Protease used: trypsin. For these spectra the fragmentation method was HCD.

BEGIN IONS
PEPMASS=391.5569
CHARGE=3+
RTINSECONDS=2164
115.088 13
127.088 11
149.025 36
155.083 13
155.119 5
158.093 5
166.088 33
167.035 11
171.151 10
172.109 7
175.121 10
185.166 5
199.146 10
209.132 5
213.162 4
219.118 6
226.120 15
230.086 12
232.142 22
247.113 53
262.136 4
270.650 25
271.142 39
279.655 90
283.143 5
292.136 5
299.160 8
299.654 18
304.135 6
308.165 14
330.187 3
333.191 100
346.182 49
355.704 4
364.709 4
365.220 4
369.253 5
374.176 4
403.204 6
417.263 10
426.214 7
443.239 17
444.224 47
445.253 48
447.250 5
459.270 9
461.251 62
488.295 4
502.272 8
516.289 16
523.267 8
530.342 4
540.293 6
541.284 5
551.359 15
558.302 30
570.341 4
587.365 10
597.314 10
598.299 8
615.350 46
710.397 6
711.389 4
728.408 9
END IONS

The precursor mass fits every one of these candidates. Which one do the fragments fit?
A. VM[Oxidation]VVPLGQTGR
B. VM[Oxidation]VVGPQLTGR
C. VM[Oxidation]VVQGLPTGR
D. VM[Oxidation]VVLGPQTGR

The answer is VM[Oxidation]VVLGPQTGR, option D. How many b and y ions match? 9 for A, 9 for B, 8 for C and 12 for D.

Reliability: near certain, 99%
Marked peaks:
175.121 y1
232.142 y2
333.191 y3
461.251 y4
558.302 y5
279.655 y5^2
308.165 y6^2
728.408 y7
364.709 y7^2
247.113 b2
346.182 b3
445.253 b4
158.093 y1-17
443.239 y4-18
444.224 y4-17
540.293 y5-18
270.650 y5-18^2
271.142 y5-17^2
597.314 y6-18
598.299 y6-17
299.160 y6-18^2
299.654 y6-17^2
710.397 y7-18
711.389 y7-17
355.704 y7-18^2
551.359 b6-64
219.118 a2
127.088 internal GP-28
155.083 internal GP
171.151 internal VV-28
185.166 internal VL-28
199.146 internal VV
213.162 internal VL
226.120 internal PQ
283.143 internal GPQ
369.253 internal VVLG
459.270 internal M[Oxidation]VVL